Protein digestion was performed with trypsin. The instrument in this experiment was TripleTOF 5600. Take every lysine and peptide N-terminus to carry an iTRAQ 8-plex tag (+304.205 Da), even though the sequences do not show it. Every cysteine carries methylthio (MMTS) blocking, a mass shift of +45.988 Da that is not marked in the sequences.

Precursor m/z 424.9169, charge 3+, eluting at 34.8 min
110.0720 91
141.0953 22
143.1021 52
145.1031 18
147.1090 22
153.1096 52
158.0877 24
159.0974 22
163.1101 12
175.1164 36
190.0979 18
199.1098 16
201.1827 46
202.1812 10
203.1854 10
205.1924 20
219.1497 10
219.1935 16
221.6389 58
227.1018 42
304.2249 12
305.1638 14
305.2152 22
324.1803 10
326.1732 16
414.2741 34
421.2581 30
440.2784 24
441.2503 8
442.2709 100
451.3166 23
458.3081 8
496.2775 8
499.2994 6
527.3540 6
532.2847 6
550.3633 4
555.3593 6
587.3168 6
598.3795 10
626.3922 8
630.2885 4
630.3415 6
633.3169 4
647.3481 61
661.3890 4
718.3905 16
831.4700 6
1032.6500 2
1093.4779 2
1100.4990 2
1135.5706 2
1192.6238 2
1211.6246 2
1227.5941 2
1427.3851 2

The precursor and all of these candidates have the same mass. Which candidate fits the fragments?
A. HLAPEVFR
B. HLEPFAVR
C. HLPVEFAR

(A)
Count of matched b and y ions: 10 for A, 6 for B and 6 for C.

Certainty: high
Interpreted peaks:
110.0720: imm(H)
175.1164: y1
221.6389: b1(2+)
227.1018: internal PE
305.1638: y2-NH3
324.1803: y5(2+)
326.1732: internal PEV
414.2741: a1
421.2581: y3
442.2709: b1
527.3540: a2
532.2847: y4-H2O
555.3593: b2
626.3922: b3
647.3481: y5
718.3905: y6
831.4700: y7